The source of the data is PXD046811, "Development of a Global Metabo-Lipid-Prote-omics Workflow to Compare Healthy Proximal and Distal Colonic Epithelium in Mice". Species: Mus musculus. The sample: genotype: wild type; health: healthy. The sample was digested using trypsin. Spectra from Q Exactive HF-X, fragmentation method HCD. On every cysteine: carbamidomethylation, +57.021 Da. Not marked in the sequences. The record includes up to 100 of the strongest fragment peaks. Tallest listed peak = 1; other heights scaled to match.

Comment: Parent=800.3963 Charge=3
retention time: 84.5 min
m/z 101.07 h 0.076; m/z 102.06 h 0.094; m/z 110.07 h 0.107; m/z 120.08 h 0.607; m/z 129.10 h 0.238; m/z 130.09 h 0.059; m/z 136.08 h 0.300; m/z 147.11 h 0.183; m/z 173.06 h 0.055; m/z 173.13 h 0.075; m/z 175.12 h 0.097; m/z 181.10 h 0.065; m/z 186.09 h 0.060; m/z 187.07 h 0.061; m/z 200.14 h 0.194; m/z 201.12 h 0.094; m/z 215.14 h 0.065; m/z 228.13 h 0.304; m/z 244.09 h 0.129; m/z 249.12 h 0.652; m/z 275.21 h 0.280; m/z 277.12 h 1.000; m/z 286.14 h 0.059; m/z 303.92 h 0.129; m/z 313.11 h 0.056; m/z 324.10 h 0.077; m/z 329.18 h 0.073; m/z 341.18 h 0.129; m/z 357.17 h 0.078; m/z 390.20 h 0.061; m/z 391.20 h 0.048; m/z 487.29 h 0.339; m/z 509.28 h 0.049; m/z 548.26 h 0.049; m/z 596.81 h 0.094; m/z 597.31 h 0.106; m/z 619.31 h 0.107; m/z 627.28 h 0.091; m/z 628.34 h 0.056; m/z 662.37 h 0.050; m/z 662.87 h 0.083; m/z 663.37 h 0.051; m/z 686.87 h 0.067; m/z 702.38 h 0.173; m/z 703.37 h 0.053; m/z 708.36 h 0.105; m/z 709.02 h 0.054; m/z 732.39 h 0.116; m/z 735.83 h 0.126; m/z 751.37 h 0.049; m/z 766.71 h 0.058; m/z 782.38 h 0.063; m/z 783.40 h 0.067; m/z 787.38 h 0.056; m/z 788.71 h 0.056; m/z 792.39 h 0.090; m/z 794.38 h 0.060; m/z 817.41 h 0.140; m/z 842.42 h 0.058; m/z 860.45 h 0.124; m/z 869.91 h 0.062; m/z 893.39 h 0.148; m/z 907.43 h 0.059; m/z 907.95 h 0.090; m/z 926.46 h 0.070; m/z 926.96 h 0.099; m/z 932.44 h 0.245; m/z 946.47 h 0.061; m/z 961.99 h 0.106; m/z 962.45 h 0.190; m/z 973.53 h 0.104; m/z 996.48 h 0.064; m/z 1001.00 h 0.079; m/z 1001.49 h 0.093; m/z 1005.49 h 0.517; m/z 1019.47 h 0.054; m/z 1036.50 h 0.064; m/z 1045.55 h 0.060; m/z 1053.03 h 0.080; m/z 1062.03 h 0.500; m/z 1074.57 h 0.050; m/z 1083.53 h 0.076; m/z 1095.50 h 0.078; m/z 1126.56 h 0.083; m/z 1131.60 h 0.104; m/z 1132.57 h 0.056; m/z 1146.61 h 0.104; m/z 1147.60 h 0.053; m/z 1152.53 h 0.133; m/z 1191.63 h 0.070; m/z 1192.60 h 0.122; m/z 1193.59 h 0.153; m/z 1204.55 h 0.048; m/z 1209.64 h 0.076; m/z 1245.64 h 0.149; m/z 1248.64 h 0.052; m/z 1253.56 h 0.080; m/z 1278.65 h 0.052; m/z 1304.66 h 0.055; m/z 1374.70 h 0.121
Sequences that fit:
1. FEISAIRDLTTGYDDSQPDKK (confidence 0.99)
Chemical formula: C104H163N27O38; Cleavages seen: 17 of 20; Organism: Mus musculus
Annotation:
Imm-Q: 101.07
Imm-E: 102.06
Imm-F: 120.08
y1-H2O: 129.10
y1-NH3: 130.09
Imm-Y: 136.08
y1: 147.11
IS-CO internal: 173.13
IS internal: 201.12
LT internal: 215.14
a2: 249.12
y2: 275.21
b2: 277.12
PDK internal: 341.18
b3: 390.20
y4: 487.29
y9^2+: 548.26
y11^2+: 627.28
y6: 702.38
y19^3+: 708.36
p-H2O^3+: 794.38
y7: 817.41
y15^2+: 869.91
y16^2+: 926.46
y16^2+ isotope: 926.96
y8: 932.44
y17^2+: 961.99
b18-H2O^2+: 996.48
b18^2+: 1005.49
b9: 1045.55
y19-H2O^2+: 1053.03
y19^2+: 1062.03
y9: 1095.50
y20^2+: 1126.56
b10: 1146.61
y10: 1152.53
y11: 1253.56
b12: 1304.66